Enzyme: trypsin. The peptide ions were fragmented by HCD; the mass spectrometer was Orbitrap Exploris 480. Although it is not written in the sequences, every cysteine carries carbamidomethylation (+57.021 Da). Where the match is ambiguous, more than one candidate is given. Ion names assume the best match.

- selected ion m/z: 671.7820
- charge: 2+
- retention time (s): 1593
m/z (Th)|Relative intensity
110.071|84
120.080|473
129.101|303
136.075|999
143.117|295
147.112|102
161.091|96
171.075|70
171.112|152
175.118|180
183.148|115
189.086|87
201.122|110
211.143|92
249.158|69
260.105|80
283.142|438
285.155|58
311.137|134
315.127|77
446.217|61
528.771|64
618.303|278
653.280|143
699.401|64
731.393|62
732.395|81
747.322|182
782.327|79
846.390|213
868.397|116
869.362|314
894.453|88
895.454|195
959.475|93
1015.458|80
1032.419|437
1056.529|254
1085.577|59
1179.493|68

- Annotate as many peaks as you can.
  120.080 F immonium; 136.075 Y immonium; 175.118 y1; 283.142 a2; 311.137 b2; 653.280 y5; 782.327 y6; 869.362 y7; 1032.419 y8; 1179.493 y9

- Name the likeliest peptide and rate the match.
  YFYSEGYEER
Estimated probability: 0.99

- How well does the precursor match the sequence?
  theoretical_mz=671.7829; error=-1.4 ppm.

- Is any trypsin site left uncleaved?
  No.

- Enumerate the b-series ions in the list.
  b2.

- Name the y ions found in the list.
  y1, y5, y6, y7, y8 and y9.